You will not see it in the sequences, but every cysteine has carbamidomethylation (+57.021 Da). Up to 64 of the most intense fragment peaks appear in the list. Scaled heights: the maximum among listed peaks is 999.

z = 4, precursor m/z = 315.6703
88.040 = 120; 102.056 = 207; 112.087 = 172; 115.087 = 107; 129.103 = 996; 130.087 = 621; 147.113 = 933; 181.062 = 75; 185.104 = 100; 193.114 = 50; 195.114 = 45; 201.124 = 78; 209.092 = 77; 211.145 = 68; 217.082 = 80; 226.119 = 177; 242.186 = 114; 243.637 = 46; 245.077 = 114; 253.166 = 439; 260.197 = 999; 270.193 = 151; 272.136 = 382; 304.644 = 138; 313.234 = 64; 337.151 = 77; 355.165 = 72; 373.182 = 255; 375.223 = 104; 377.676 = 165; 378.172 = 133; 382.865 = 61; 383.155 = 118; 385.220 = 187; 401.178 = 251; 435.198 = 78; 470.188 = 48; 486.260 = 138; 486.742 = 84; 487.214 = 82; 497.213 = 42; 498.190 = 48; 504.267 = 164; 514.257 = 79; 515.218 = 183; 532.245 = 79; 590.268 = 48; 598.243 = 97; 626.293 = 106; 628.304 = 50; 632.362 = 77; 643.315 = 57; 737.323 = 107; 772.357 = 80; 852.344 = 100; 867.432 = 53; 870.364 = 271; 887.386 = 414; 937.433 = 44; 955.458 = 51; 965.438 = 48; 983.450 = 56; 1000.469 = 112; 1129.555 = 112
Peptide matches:
* LRDENKEDIK (high, 99%)
PTMs: none
Elemental formula: C52H90N16O20
Cleavages seen: 9 of 9
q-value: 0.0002
Protein match: Biotin carboxylase (SMACR_09567, A0A8S8ZG96)
Species: Sordaria macrospora
Observed mass: 1258.652 Da
Assigned peaks:
| m/z | ion |
|---|---|
| 88.040 | Imm-D |
| 102.056 | Imm-E |
| 112.087 | Imm-R-NH3 |
| 129.103 | y(1)-H2O |
| 130.087 | y(1)-NH3 |
| 147.113 | y(1) |
| 193.114 | b(3)^2 |
| 217.082 | int(DE-CO) |
| 242.186 | y(2)-H2O |
| 245.077 | int(DE) |
| 253.166 | b(2)-NH3 |
| 260.197 | y(2) |
| 270.193 | b(2) |
| 272.136 | int(RD) |
| 375.223 | y(3) |
| 382.865 | y(9)^3 |
| 385.220 | b(3) |
| 401.178 | int(RDE) |
| 486.260 | y(4)-H2O |
| 486.742 | y(8)-H2O^2 |
| 487.214 | int(DENK) |
| 504.267 | y(4) |
| 514.257 | b(4) |
| 628.304 | b(5) |
| 632.362 | y(5) |
| 867.432 | b(7)-H2O |
| 983.450 | b(8)-NH3 |
| 1000.469 | b(8) |
| 1129.555 | y(9)-NH3 |

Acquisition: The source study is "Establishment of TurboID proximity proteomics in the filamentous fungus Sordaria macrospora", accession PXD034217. The sample comes from Sordaria macrospora. Experimental condition: material: mycelium; medium: Sordaria Westergaard's medium with 50 nM biotin and 40 mg/L arginine; time: 4 days growth; treatment: biotin boost 10 µM, 30 min; extract: biotin affinity purification (Strep-Tactin). Proteins were subjected to digestion with trypsin. MS instrument: Q Exactive HF. Fragment peaks have been charge-reduced to 1+ wherever their charge could be determined.